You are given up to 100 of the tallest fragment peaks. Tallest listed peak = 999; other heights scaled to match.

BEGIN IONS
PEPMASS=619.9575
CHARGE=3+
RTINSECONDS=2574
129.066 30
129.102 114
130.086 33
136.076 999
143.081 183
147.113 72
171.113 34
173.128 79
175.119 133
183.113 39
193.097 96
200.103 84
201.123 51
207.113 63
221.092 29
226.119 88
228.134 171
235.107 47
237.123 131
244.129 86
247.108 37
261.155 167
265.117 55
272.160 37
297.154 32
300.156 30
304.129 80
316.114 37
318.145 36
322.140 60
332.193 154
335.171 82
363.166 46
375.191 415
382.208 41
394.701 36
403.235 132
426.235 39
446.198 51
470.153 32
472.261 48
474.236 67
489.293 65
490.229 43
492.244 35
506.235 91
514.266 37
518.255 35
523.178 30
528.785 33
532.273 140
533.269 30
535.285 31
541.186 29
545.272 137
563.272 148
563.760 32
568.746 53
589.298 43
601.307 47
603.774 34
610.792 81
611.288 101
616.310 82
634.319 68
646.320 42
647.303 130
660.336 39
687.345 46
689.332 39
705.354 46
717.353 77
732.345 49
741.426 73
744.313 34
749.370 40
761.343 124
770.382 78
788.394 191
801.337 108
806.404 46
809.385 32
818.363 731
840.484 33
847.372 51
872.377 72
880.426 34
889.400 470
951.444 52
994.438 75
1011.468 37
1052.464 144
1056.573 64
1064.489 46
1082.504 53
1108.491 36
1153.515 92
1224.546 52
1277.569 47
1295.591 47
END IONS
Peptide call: AAGYTVAATYAGNDEAANK
Confidence: near certain
Formula: C79H120N22O30 | Precursor error: -1.8 ppm | Share of listed intensity explained: 65% | Cleavages seen: 15 of 18 | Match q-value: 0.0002 | Source protein: Acetoacetyl-CoA reductase (phbB, A0A3G8M1I9) | Residues: 24-42 | Residues whose order the peaks leave open: T5-V6, E15-A16
What each peak is:
  136.076 imm. Y
  818.363 y8
  889.400 y9
  788.394 b9-18
  143.081 b2
  261.155 y2
  332.193 y3
  1052.464 y10
  532.273 y5
  545.272 b6-18
  237.123 int. YT-28
  647.303 y6
  761.343 y7
  129.102 y1-18
  801.337 y8-17
  193.097 int. GY-28
  1153.515 y11
  244.129 y2-17
  200.103 b3
  335.171 a4
  616.310 b7-18
  304.129 int. GYT-18
  173.128 int. TV-28
  872.377 y9-17
  147.113 y1
  634.319 b7
  207.113 int. YA-28
  322.140 int. GYT
  265.117 int. YT
  568.746 y11-17(2+)
  1224.546 y12
  201.123 int. TV
  446.198 b5-18
  235.107 int. YA
  1295.591 y13
  1277.569 y13-18
  806.404 b9
  363.166 b4
  687.345 b8-18
  705.354 b8
  183.113 int. TV-18
  316.114 int. DEA
  514.266 y5-18
  247.108 int. YT-18
  272.160 int. TVA
  744.313 y7-17
  171.113 int. VA
  603.774 y12-18(2+)
  130.086 y1-17
  129.066 int. AG
  221.092 int. GY

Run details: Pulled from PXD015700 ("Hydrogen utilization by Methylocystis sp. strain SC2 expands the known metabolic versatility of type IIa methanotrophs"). The origin of the sample is Methylocystis hydrogenophila. Sample details: strain: SC2; material: cells. Protease used: trypsin. Measurements were performed with Q Exactive as the instrument.